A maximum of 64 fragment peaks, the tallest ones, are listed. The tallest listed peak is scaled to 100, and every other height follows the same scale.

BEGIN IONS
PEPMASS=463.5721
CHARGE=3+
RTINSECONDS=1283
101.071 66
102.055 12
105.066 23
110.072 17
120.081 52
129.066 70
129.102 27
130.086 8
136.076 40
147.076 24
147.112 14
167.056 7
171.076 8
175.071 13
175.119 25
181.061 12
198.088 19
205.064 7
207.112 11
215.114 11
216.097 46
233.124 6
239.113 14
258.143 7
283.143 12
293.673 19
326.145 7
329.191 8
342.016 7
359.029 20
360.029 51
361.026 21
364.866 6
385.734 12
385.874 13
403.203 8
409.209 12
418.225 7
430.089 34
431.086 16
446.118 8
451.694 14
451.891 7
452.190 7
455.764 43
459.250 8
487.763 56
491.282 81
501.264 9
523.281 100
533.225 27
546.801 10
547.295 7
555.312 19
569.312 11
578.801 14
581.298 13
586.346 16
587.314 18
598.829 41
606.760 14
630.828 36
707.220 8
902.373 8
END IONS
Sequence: GASQAGM(ox)LAPGTRR (confidence 0.99)
PTMs: oxidation on M7
Intensity explained: 52%
Order not shown by the fragments: G1-A2, P10-R13
Labelled peaks: 175.119 = y1+, 586.346 = y5+, 293.673 = y5++, 329.191 = y6++, 385.734 = y7++, 459.250 = y8++, 487.763 = y9++, 523.281 = y10++, 587.314 = y11++, 630.828 = y12++, 129.066 = b2+, 216.097 = b3+, 569.312 = y5-NH3+, 455.764 = y9-CH4SO++, 491.282 = y10-CH4SO++, 555.312 = y11-CH4SO++, 578.801 = y11-NH3++, 598.829 = y12-CH4SO++, 198.088 = b3-H2O+, 326.145 = b4-H2O+, 101.071 = a2+

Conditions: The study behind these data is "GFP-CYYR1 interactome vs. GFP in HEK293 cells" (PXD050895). The specimen is from Homo sapiens. Experimental condition: strain: HEK293; material: cell lysate; extract: GFP-Trap affinity pull-down. Protease: trypsin. Fragmentation was carried out by HCD, with Q Exactive HF-X as the instrument.